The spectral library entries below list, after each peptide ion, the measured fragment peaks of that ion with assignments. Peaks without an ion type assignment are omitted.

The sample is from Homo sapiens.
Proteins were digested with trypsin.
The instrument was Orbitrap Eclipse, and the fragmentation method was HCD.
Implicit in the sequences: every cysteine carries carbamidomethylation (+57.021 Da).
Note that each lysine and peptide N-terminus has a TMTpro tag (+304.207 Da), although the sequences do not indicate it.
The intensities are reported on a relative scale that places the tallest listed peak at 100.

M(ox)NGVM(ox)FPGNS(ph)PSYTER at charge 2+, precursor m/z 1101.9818
136.075	4	Imm-Y
158.092	4	y1-NH3
175.118	39	y1
269.124	7	int PGN
287.134	5	y2-NH3
304.161	10	y2
305.214	16	whole tag
388.182	7	y3-NH3
405.208	17	y3
452.249	10	b1
502.294	11	b2-CH4SO
538.297	4	a2
559.315	15	b3-CH4SO
568.272	12	y4
623.314	7	b3
658.383	23	b4-CH4SO
694.386	15	a4
722.380	15	b4
734.344	11	y6-H2O
735.336	8	y6-NH3
752.355	100	y6
805.418	16	b5-CH4SO
821.377	10	y7-H3PO4
869.416	8	b5
952.485	15	b6-CH4SO
988.487	5	a6
992.435	4	y9-H3PO4
1016.482	4	b6
1089.490	25	y10-H3PO4
1090.494	33	y10-H3PO4 isotope
1187.468	4	y10
1236.561	6	y11-H3PO4
Confidence: 99%

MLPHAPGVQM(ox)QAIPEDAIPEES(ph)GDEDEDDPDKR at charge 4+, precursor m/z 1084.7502
110.071	7	Imm-H
155.081	11	int PG
175.118	8	y1
199.107	15	int PE-CO
207.123	5	int PH-CO
227.102	22	int PE
235.118	11	int PH
254.149	9	int PGV
276.100	8	int QM(ox)
304.213	36	y2++
316.113	6	int EDA
342.128	62	int PED
347.137	6	int M(ox)QA
356.144	7	int PEE
382.207	19	int PGVQ
392.228	29	b4++
408.259	10	a1
410.253	32	y4++
413.165	58	int PEDA
427.747	19	b5++
436.254	49	b1
467.766	8	y5++
504.783	15	b7++
521.343	8	a2
526.249	11	int PEDAI
548.335	4	int DK
549.338	100	b2
554.317	15	b8++
589.801	5	y7++
590.393	9	y2-NH3
607.420	73	y2
618.346	18	b9++
646.390	8	b3
657.300	7	int PGVQM(ox)Q
691.864	11	b10++
711.836	5	y9++
755.453	21	a4
755.893	19	b11++
783.449	72	b4
791.412	21	b12++
797.858	5	y11++
802.471	6	y4-NH3
819.498	75	y4
826.491	18	a5
847.954	5	b13++
848.457	5	b13++ isotope
854.485	59	b5
896.892	5	y13-H3PO4++
934.524	12	y5
1009.937	28	y15-H3PO4++
1079.632	5	a8
1107.626	7	b8
1178.595	5	y7
1272.560	6	y20-H3PO4++
1422.667	4	y9
Confidence: 99%

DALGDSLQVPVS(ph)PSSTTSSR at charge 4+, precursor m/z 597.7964
167.081	13	int PS-H2O
169.133	24	int VP-CO
173.128	15	int SL-CO
175.118	7	y1
183.112	13	int SL-H2O
185.092	7	int PS
197.128	19	int VP
201.123	8	int SL
242.149	12	int LQ
305.214	14	whole tag
349.182	10	y3
364.126	16	int PVS(ph)
420.241	36	b1
432.221	22	y4-H2O
446.211	19	y9-H3PO4++
450.231	14	y4
463.283	11	a2
491.278	100	b2
533.266	13	y5-H2O
544.272	28	y11-H3PO4++
551.278	6	y5
576.367	9	a3
604.362	53	b3
620.299	7	y6-H2O
638.309	15	y6
661.383	29	b4
725.341	10	y7
776.409	54	b5
804.383	11	y8-H2O
822.393	20	y8
845.430	47	b6-H2O
855.393	8	y16-H2O++
863.440	57	b6
891.413	9	y9-H3PO4
948.527	7	a7
958.514	6	b7-H2O
976.524	13	b7
990.481	9	y10-H3PO4
1087.534	35	y11-H3PO4
1104.582	7	b8
Confidence: 99%

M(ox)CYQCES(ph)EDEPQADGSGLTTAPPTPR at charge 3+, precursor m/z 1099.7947
136.075	4	Imm-Y
175.118	6	y1
181.097	4	int PT-H2O
198.123	7	int PQ-CO
199.107	3	int PT
226.118	34	int PQ
245.076	5	int ED
255.144	13	y2-NH3
272.171	18	y2
296.159	12	int PPT
297.155	14	int PQA
305.213	5	whole tag
315.129	3	int QAD
412.181	15	int PQAD
452.249	10	b1
470.270	7	y4
548.281	7	b2-CH4SO
549.313	3	y5-H2O
550.297	25	y5-NH3
567.324	100	y5
612.280	10	b2
621.335	4	y6-NH3
638.361	17	y6
711.342	5	b3-CH4SO
739.407	10	y7
747.348	6	a3
775.342	11	b3
839.402	10	y17-NH3++
840.456	17	y8
875.404	3	a4
903.400	17	b4
953.540	5	y9
1010.561	9	y10
1063.431	6	b5
1097.590	4	y11
1154.612	17	y12
1155.615	19	y12 isotope
1269.639	9	y13
1270.645	10	y13 isotope
1340.674	9	y14
1565.790	6	y16
Confidence: 99%

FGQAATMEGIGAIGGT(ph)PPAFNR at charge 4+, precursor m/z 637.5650
120.080	19	Imm-F
143.117	8	int GI-CO
155.081	6	int AT-H2O
169.096	4	int PA
171.112	8	int GI
173.091	5	int AT
175.118	8	y1
186.087	6	int GQ
187.071	5	int EG
205.100	10	int TM-CO
228.133	11	int GIG
233.094	10	int TM
242.149	6	int IGA
261.089	10	int ME
272.135	4	y2-NH3
289.161	7	y2
299.170	11	int GIGA
302.663	12	y5++
305.214	9	whole tag
318.111	12	int MEG
351.189	35	y6++
392.708	19	y7-H3PO4++
421.218	9	y8-H3PO4++
424.287	4	a1
436.229	9	y3
452.282	26	b1
506.270	7	y10-H3PO4++
507.266	14	y4
509.303	28	b2
587.293	4	y5-NH3
604.319	61	y5
609.367	10	a3
680.403	6	a4
684.345	10	y6-NH3
691.371	4	b4-NH3
701.371	100	y6
708.399	49	b4
751.441	5	a5
779.436	32	b5
784.408	11	y7-H3PO4
841.429	15	y8-H3PO4
862.472	22	b6-H2O
880.483	20	b6
898.450	57	y9-H3PO4
996.427	8	y9
1011.532	17	b7
1082.571	4	y11-H3PO4
1139.591	14	y12-H3PO4
1197.586	8	b9
Confidence: 99%